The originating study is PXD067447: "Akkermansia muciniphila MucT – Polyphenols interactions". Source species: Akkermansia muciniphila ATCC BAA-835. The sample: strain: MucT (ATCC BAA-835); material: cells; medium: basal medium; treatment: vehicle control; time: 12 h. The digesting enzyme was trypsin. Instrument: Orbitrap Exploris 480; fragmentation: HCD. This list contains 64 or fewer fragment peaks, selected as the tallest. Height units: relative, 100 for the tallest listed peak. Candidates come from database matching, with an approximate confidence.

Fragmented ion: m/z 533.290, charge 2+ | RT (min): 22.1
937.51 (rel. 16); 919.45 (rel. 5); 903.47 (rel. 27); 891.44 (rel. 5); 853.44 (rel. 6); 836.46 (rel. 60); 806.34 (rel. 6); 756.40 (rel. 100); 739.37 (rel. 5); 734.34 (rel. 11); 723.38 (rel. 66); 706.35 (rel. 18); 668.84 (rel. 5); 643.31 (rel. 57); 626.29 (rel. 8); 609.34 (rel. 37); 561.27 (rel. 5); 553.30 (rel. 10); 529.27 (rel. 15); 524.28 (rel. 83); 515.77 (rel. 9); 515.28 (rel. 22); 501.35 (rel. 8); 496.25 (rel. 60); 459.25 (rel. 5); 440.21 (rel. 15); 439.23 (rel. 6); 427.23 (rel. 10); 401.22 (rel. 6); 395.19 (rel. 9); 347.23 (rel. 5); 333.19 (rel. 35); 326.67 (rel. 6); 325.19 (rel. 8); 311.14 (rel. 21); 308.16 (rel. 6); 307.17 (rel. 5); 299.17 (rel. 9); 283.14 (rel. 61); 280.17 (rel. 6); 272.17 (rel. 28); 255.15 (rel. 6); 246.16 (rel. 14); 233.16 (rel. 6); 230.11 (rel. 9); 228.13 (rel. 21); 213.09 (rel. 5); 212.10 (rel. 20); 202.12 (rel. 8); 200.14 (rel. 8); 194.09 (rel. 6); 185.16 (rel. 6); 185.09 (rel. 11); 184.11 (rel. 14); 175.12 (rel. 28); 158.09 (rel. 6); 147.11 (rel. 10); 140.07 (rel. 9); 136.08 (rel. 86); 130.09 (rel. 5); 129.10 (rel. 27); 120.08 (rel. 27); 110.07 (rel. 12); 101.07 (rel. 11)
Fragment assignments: 175.12 y1 +R, 246.16 y2 +A, 333.19 y3 +S, 496.25 y4 +Y, 609.34 y5 +L, 723.38 y6 +N, 836.46 y7 +L, 937.51 y8 +T, 230.11 b2 +QT, 158.09 y1-NH3, 706.35 y6-NH3, 212.10 b2-H2O, 213.09 b2-NH3, 325.19 b3-H2O, 439.23 b4-H2O, 440.21 b4-NH3, 553.30 b5-NH3, 101.07 a1, 202.12 a2, 524.28 precursor-H2O^2, 200.14 internal LN-CO, 228.13 internal LN, 136.08 immonium Y
Assignment: QTLNLYSAR (prob. 0.99)
Modifications: none; Explained intensity: 51%; Bonds covered: 8 of 8; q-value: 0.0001; Protein: Aminoglycoside phosphotransferase (Amuc_2100, B2UPN1); Taxon: Akkermansia muciniphila; Residues the ladder does not order: none
Another precursor seems to contribute: YFLNQEPR (2+, m/z 533.77): 272.17 y2, 311.14 b2, 401.22 y3, 529.27 y4, 643.31 y5, 756.40 y6, 903.47 y7